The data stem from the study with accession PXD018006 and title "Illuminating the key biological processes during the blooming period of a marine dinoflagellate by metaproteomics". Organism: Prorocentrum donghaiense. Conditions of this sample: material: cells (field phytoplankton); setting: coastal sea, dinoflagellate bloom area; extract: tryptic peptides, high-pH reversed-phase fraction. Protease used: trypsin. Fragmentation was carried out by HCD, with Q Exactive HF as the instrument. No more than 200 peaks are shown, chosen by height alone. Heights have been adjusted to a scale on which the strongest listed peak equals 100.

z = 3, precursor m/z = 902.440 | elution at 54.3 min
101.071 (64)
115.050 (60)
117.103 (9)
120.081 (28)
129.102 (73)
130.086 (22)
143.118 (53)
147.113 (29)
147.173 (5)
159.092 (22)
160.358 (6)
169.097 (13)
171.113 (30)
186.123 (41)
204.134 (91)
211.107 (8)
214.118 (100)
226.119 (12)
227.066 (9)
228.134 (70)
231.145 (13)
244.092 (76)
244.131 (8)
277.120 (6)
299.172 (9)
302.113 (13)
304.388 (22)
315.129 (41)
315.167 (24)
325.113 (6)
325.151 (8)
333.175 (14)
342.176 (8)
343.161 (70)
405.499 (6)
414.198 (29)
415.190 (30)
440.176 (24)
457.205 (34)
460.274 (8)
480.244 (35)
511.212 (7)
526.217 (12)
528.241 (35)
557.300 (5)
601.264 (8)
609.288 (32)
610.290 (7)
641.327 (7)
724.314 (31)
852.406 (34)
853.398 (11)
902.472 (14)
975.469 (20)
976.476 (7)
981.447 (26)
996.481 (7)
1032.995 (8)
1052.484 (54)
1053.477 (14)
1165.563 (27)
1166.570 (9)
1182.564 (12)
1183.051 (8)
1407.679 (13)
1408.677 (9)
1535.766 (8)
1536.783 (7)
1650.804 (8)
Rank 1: (carb)-AVQDALDWLDKNQLAEKDEFEGK
Confidence: fairly high
Modifications: carbamylation on the N-terminus
Elemental formula: C118H181N31O42
Intensity explained: 80%
Order not fixed by the main ion series: W8-L9, N12-Q13
Fragment annotation: 147.113 = y1; 204.134 = y2; 333.175 = y3; 480.244 = y4; 609.288 = y5; 724.314 = y6; 852.406 = y7; 981.447 = y8; 1052.484 = y9; 1165.563 = y10; 1407.679 = y12; 1535.766 = y13; 1650.804 = y14; 975.469 = y16++; 1032.995 = y17++; 1182.564 = y20++; 115.050 = b1; 214.118 = b2; 342.176 = b3; 457.205 = b4; 528.241 = b5; 641.327 = b6; 129.102 = y1-H2O; 130.086 = y1-NH3; 315.167 = y3-H2O; 325.151 = b3-NH3; 440.176 = b4-NH3; 511.212 = b5-NH3; 186.123 = a2; 228.134 = internal-VQ; 244.092 = internal-QD; 244.131 = internal-DK; 277.120 = internal-EF; 302.113 = internal-DW; 315.129 = internal-QDA; 343.161 = internal-VQD; 414.198 = internal-VQDA; 101.071 = immonium Q; 120.081 = immonium F; 159.092 = immonium W; 610.290 = y5 iso1; 1166.570 = y10 iso1; 1408.677 = y12 iso1